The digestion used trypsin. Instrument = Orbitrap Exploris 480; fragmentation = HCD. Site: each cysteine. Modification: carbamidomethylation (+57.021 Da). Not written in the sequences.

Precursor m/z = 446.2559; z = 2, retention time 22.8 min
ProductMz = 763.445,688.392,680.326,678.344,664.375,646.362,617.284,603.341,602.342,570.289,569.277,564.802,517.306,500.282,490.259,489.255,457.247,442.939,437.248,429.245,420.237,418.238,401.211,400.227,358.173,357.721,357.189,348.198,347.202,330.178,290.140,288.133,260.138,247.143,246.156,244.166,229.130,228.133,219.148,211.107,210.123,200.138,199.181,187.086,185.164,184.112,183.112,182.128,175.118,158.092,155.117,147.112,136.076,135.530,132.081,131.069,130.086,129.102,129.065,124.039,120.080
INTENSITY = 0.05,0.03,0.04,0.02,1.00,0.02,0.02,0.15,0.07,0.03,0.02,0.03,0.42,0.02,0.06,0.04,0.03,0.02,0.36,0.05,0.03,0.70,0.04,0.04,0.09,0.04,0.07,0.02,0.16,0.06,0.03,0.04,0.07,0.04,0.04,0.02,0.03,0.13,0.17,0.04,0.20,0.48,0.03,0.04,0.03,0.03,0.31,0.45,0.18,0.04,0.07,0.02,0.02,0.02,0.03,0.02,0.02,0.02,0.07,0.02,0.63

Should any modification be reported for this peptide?
Negative.

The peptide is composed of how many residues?
The peptide is 8 residues long.

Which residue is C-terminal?
Arginine, symbol R.

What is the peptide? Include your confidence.
1. QVFVATAR [near certain, 99%]

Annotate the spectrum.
{"175.12": "y(1)", "246.16": "y(2)", "347.20": "y(3)", "418.24": "y(4)", "517.31": "y(5)", "664.38": "y(6)", "763.45": "y(7)", "228.13": "b(2)", "158.09": "y(1)-NH3", "229.13": "y(2)-NH3", "330.18": "y(3)-NH3", "400.23": "y(4)-H2O", "401.21": "y(4)-NH3", "500.28": "y(5)-NH3", "210.12": "b(2)-H2O", "211.11": "b(2)-NH3", "357.19": "b(3)-H2O", "358.17": "b(3)-NH3", "457.25": "b(4)-NH3", "200.14": "a(2)", "437.25": "p-H2O++", "219.15": "internal VF-CO", "247.14": "internal VF", "120.08": "imm(F)"}